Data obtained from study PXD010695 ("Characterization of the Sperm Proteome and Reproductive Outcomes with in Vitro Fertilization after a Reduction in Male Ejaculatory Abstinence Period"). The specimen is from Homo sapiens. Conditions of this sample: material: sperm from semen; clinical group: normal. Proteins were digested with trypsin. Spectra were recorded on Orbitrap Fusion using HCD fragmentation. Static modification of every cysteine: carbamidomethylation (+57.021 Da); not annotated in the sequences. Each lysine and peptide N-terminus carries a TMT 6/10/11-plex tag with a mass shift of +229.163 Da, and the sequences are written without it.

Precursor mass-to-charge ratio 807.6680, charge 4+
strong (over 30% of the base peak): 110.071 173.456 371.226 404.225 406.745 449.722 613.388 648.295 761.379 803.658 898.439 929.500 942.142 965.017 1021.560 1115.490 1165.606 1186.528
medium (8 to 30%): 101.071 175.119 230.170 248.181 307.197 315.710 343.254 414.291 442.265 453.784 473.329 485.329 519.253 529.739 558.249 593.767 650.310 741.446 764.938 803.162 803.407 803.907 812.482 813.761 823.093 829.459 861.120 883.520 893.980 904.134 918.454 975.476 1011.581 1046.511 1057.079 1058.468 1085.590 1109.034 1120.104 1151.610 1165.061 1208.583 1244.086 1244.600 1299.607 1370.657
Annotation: {"175.12": "y1 +R", "404.23": "y3 +TQ", "519.25": "y4 +D", "648.30": "y5 +E", "761.38": "y6 +L", "898.44": "y7 +H", "449.72": "y7(2+)", "1058.47": "y8 +C", "529.74": "y8(2+)", "1115.49": "y9 +G", "558.25": "y9(2+)", "1186.53": "y10 +A", "593.77": "y10(2+)", "1299.61": "y11 +L", "650.31": "y11(2+)", "1370.66": "y12 +A", "1109.03": "y17(2+)", "1208.58": "y19(2+) +AQ", "343.25": "b1 +L", "414.29": "b2 +A", "485.33": "b3 +A", "613.39": "b4 +Q", "741.45": "b5 +Q", "812.48": "b6 +A", "883.52": "b7 +A", "1011.58": "b8 +Q", "764.94": "b10(2+) +CK", "829.46": "b11(2+) +E", "893.98": "b12(2+) +E", "929.50": "b13(2+) +A", "965.02": "b14(2+) +A", "1021.56": "b15(2+) +L", "1057.08": "b16(2+) +A", "1085.59": "b17(2+) +G", "1165.61": "b18(2+) +C", "823.09": "b19(3+) +H", "942.14": "b22(3+) +LED", "803.16": "prec-18(4+)", "803.41": "prec-17(4+)", "101.07": "immonium Q", "110.07": "immonium H", "230.17": "intact tag", "803.66": "prec-17(4+) 13C", "803.91": "prec-17(4+) 13C2"}
Top hit: LAAQQAAQCKEEAALAGCHLEDTQR
Match confidence: probable
Modified residues: only the fixed ones; Elemental formula: C128[13C]8H225N39[15N]2O45S2; Matched intensity: 79%; Backbone bonds with an ion: 22 of 24; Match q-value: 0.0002; Taxon: Homo sapiens; Neutral mass: 3226.643 Da; Order taken from the database: C9-K10, T23-Q24